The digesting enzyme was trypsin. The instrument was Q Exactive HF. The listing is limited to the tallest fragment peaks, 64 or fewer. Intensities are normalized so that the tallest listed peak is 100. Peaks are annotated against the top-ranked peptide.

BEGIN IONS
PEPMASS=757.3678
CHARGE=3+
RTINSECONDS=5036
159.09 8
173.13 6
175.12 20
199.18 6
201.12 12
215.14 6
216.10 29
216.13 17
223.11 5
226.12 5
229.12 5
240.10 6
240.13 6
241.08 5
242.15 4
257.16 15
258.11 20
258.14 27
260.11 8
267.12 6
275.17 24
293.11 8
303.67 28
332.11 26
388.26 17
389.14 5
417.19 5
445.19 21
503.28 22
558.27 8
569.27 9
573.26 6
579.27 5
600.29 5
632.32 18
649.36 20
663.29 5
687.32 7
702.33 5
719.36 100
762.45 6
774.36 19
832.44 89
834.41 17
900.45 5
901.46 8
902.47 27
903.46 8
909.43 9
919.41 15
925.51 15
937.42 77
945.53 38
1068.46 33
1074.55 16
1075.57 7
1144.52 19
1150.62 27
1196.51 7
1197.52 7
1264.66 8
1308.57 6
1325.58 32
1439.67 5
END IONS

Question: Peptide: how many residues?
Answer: The peptide is 19 residues long.

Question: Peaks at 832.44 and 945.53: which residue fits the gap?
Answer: Observed 113.09, residue mass 113.08, matched to leucine or isoleucine (L/I).

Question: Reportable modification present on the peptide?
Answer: No.

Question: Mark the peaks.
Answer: y2 at 275.17, y3 at 388.26, y4 at 503.28, y5 at 632.32, y6 at 719.36, y7 at 832.44, y8 at 945.53, b6 at 687.32, b7 at 774.36, b8 at 937.42, b9 at 1068.46, b11 at 1325.58, b11++ at 663.29, y2-H2O at 257.16, y2-NH3 at 258.14, y6-NH3 at 702.33, b8-H2O at 919.41, a8 at 909.43, int(IS-CO) at 173.13, int(IS) at 201.12, int(QS) at 216.10, int(ID) at 229.12, int(QE-H2O) at 240.10, int(IQ) at 242.15, int(QE) at 258.11, int(MQ) at 260.11, int(SED) at 332.11, int(ISED) at 445.19

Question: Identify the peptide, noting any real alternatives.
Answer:
  KIDDQSSYMQEIISEDIQK | high, 99%